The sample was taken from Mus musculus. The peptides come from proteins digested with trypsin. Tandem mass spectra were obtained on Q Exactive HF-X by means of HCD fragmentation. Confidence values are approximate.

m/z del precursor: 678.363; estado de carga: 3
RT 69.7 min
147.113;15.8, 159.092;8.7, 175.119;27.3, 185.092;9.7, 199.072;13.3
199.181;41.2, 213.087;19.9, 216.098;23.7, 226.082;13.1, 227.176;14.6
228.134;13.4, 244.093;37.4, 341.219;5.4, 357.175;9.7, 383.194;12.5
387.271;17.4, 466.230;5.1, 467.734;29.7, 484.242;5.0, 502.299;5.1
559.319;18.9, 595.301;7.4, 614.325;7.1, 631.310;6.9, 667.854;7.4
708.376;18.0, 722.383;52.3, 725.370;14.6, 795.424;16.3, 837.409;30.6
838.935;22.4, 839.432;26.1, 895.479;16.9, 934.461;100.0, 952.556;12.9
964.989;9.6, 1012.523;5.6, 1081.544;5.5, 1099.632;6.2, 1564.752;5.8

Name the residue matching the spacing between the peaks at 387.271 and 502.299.
Observed difference: 115.028. Matching residue: aspartate (D). Residue mass: 115.027.

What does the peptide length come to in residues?
Its length is 18 residues.

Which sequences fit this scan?
LINKPGLDTFPDYGDVLR
ID confidence: very high, 99%
Alternatives: none

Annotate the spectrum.
* 934.461 = y8
* 722.383 = y6
* 199.181 = a2
* 837.409 = y7
* 467.734 = y8++
* 175.119 = y1
* 213.087 = int(PD)
* 559.319 = y5
* 387.271 = y3
* 227.176 = b2
* 228.134 = int(IN)
* 383.194 = int(PGLD)
* 185.092 = int(PD-CO)
* 631.310 = int(PGLDTF)
* 1564.752 = y14
* 341.219 = b3
* 502.299 = y4
* 484.242 = int(PGLDT)

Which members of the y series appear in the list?
y1, y3, y4, y5, y6, y7, y8 and y14.